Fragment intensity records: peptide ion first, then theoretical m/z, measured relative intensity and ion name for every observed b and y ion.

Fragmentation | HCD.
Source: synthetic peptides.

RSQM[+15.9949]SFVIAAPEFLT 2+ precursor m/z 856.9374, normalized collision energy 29
(233.15 4.0) = y(2)
(372.20 2.0) = b(3)
(380.22 5.0) = y(3)
(426.71 12.0) = b(7)^2+
(483.25 29.0) = b(8)^2+
(518.77 46.0) = b(9)^2+
(554.28 24.0) = b(10)^2+
(602.81 3.0) = b(11)^2+
(606.31 46.0) = y(5)
(667.33 4.0) = b(12)^2+
(677.35 10.0) = y(6)
(740.87 2.0) = b(13)^2+
(748.39 2.0) = y(7)
(753.33 5.0) = b(6)
(852.40 21.0) = b(7)
(965.49 22.0) = b(8)
(1036.52 28.0) = b(9)
(1107.56 100.0) = b(10)
(1333.66 16.0) = b(12)
(1480.73 7.0) = b(13)

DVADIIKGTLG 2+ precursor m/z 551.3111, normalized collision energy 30
(189.12 14.0) = y(2)
(215.10 100.0) = b(2)
(286.14 16.0) = b(3)
(347.19 2.0) = y(4)
(351.23 3.0) = y(7)^2+
(401.17 26.0) = b(4)
(475.29 39.0) = y(5)
(514.25 10.0) = b(5)
(588.37 47.0) = y(6)
(627.33 3.0) = b(6)
(701.46 21.0) = y(7)
(816.48 34.0) = y(8)
(887.52 66.0) = y(9)
(913.50 13.0) = b(9)

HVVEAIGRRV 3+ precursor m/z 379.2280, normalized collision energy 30
(118.09 10.0) = y(1)
(237.13 16.0) = b(2)
(274.19 2.0) = y(2)
(336.22 16.0) = y(6)^2+
(400.74 39.0) = y(7)^2+
(450.27 100.0) = y(8)^2+
(465.25 4.0) = b(4)
(499.81 71.0) = y(9)^2+
(536.28 5.0) = b(5)

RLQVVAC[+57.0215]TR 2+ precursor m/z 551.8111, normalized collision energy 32
(175.12 73.0) = y(1)
(270.19 7.0) = b(2)
(276.17 11.0) = y(2)
(298.70 10.0) = b(5)^2+
(334.22 7.0) = b(6)^2+
(398.25 14.0) = b(3)
(436.20 7.0) = y(3)
(497.32 32.0) = b(4)
(507.23 18.0) = y(4)
(596.39 50.0) = b(5)
(606.30 32.0) = y(5)
(667.42 65.0) = b(6)
(705.37 36.0) = y(6)
(827.46 46.0) = b(7)
(833.43 51.0) = y(7)
(928.50 30.0) = b(8)
(946.51 100.0) = y(8)

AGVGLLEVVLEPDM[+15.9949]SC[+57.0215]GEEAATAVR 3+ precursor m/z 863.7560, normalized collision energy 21
(175.12 9.0) = y(1)
(274.19 3.0) = y(2)
(345.22 7.0) = y(3)
(398.24 2.0) = b(5)
(446.27 12.0) = y(4)
(511.32 5.0) = b(6)
(517.31 10.0) = y(5)
(532.25 13.0) = y(10)^2+
(575.76 3.0) = y(11)^2+
(588.35 11.0) = y(6)
(640.37 9.0) = b(7)
(649.28 3.0) = y(12)^2+
(717.39 13.0) = y(7)
(739.43 19.0) = b(8)
(755.32 100.0) = y(14)^2+
(819.84 28.0) = y(15)^2+
(838.50 22.0) = b(9)
(846.43 8.0) = y(8)
(876.38 13.0) = y(16)^2+
(903.45 18.0) = y(9)
(925.92 17.0) = y(17)^2+
(951.59 19.0) = b(10)
(975.45 4.0) = y(18)^2+
(1039.97 4.0) = y(19)^2+
(1063.48 4.0) = y(10)
(1080.63 34.0) = b(11)
(1096.51 2.0) = y(20)^2+
(1150.52 7.0) = y(11)
(1509.63 4.0) = y(14)